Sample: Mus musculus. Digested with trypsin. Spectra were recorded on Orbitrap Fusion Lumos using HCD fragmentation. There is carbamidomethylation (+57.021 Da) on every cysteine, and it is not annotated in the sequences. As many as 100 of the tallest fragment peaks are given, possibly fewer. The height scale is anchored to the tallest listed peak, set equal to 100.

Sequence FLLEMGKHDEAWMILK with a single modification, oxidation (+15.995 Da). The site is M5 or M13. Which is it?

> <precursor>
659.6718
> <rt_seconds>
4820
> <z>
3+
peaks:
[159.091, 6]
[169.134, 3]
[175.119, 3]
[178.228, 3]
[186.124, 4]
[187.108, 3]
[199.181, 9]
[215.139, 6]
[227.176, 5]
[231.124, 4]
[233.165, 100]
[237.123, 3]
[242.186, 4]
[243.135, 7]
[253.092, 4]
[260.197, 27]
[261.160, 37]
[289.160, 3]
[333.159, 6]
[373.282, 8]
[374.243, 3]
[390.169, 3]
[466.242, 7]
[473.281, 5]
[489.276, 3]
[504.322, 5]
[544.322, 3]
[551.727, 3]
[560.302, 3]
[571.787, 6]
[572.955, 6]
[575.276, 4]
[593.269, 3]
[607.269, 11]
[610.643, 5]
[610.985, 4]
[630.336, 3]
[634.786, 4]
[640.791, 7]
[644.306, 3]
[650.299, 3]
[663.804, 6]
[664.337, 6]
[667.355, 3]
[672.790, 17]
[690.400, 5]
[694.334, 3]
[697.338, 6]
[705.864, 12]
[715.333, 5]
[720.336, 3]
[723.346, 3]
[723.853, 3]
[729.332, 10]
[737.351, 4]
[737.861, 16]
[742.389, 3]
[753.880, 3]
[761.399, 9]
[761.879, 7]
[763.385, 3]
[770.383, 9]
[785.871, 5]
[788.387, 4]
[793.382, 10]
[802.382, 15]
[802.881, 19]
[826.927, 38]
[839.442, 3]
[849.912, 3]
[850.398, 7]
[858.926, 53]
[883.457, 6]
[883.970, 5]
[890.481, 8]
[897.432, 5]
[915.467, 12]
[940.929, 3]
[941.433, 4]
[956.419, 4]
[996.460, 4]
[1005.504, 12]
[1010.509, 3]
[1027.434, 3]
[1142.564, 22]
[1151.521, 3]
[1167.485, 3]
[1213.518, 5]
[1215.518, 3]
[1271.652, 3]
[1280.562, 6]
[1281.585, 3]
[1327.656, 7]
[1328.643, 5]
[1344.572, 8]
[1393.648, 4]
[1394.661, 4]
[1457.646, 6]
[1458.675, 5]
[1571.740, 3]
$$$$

y(7) at 890.481, y(8) at 1005.504 and y(9) at 1142.564: consistent with M5, not with M13. The modification is on M5: FLLEM[+15.9949]GKHDEAWMILK.

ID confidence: 99%
Ions assigned:
ion	m/z
Imm-W	159.09
GK internal	186.12
LL-CO internal	199.18
LE-CO internal	215.14
LL internal	227.18
a(2)	233.17
y(2)-H2O	242.19
LE internal	243.14
HD internal	253.09
y(2)	260.20
b(2)	261.16
M[+15.9949]GK internal	333.16
y(3)	373.28
b(3)	374.24
LEM[+15.9949] internal	390.17
y(4)	504.32
y(9) 2+	571.79
y(14) 3+	572.96
b(11) 2+	644.31
y(5)	690.40
y(12)-CH4SO 2+	705.86
b(12) 2+	737.35
y(12) 2+	737.86
y(13)-CH4SO 2+	770.38
y(13)-H2O 2+	793.38
y(13) 2+	802.38
y(13) 2+ 13C	802.88
y(14)-CH4SO 2+	826.93
y(14)-H2O 2+	849.91
b(14)-H2O 2+	850.40
y(14) 2+	858.93
y(7)	890.48
y(15) 2+	915.47
y(8)	1005.50
y(9)	1142.56